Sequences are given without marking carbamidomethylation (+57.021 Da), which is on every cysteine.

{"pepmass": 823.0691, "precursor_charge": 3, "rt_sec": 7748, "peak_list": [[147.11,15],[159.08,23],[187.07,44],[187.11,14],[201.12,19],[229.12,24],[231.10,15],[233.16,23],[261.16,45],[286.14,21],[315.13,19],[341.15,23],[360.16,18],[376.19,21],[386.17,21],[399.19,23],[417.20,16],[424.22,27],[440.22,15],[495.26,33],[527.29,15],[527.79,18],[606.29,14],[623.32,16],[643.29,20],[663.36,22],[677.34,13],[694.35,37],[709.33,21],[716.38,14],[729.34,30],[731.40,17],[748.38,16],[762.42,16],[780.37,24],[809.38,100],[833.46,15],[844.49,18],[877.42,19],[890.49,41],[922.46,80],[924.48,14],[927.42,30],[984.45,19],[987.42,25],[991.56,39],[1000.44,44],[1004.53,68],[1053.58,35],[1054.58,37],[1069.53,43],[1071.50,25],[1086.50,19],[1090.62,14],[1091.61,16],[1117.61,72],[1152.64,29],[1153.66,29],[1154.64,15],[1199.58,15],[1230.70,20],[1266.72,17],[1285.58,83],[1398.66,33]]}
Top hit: DAVGSAAHAFGSVDLFIDAQAYNK (confidence 0.99)
Formula: C110H163N29O36; Cleavages seen: 17 of 23; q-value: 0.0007; Species: Bdellovibrio bacteriovorus; Measured neutral mass: 2466.185 Da
Identified fragments: 147.11 -> y1, 159.08 -> a2, 187.07 -> b2, 187.11 -> int. SV, 201.12 -> int. DL-28, 229.12 -> int. DL, 261.16 -> y2, 286.14 -> b3, 315.13 -> int. DAQ, 376.19 -> int. DLF, 386.17 -> int. DAQA, 424.22 -> y3, 495.26 -> y4, 606.29 -> y5-17, 623.32 -> y5, 643.29 -> b14^2, 694.35 -> y6, 709.33 -> b8, 780.37 -> b9, 809.38 -> y7, 922.46 -> y8, 927.42 -> b10, 984.45 -> b11, 1069.53 -> y9, 1071.50 -> b12, 1285.58 -> b14, 1398.66 -> b15

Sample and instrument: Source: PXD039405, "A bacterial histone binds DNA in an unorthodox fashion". Conditions of this sample: organism: Bdellovibrio bacteriovorus; material: cells; extract: whole cell extract; method: Q Exactive, HCD, 120 min gradient. The digest was prepared with trypsin. Fragmentation: HCD.